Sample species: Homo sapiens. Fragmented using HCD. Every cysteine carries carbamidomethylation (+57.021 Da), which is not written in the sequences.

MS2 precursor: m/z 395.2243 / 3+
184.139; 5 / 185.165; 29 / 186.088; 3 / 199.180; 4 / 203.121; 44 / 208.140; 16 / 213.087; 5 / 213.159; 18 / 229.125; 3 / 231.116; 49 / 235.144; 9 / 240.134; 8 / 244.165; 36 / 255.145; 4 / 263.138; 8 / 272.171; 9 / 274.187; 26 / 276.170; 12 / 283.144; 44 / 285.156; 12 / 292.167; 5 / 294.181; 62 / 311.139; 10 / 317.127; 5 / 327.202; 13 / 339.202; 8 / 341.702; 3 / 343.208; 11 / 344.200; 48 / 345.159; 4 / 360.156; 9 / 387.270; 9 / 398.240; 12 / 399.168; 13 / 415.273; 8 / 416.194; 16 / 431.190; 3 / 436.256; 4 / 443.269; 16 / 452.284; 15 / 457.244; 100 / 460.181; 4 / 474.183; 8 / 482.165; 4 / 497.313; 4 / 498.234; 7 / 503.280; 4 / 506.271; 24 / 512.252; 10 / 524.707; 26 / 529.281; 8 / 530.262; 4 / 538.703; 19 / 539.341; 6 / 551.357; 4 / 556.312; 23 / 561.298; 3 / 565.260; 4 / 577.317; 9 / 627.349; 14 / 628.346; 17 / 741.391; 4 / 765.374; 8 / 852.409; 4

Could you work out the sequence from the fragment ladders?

Neutral precursor mass: 1182.651 Da, from m/z 395.2243 at charge 3+.

Starting from water plus a proton (19.018), the y series reads from the C-terminus:
y2 294.181: +275.163 = perhaps F + K (order unknown)
y3 457.244: +163.063 = Y
y4 556.312: +99.068 = V
y5 627.349: +71.037 = A
y6 741.391: +114.042 = N
Step from the final y ion to the whole peptide (MH+): 442.27 = a stretch that the mass alone does not identify

In the b series, reading runs from the N-terminus and begins at a proton (1.007):
b2 231.116: +230.109 = perhaps E + T, or M + V (order unknown)
b3 344.200: +113.084 = L/I
b4 443.269: +99.069 = V
b6 628.346: +185.077 = perhaps A + N, or G + Q (order unknown)

Sequence with mass gaps: [230.109 Da]LVNAVY[275.163 Da]. Mass does not tell L from I, so L stands for either.

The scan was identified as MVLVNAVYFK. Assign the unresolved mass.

MV weighs 230.109, for the gap of 230.109.
FK weighs 275.163, for the gap of 275.163.
Calculated mass 1182.647 Da; observed 1182.651 Da.

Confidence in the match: firm
Explained peaks: internal VL-CO 185.17, internal NA 186.09, a2 203.12, internal VL 213.16, y3^2 229.13, b2 231.12, internal VY-CO 235.14, internal VY 263.14, y2-H2O 276.17, internal YF-CO 283.14, internal VNA 285.16, y2 294.18, internal YF 311.14, internal LVN 327.20, b3 344.20, internal LVNA 398.24, a4 415.27, b4 443.27, y3 457.24, y4 556.31, y5 627.35, b6 628.35, y6 741.39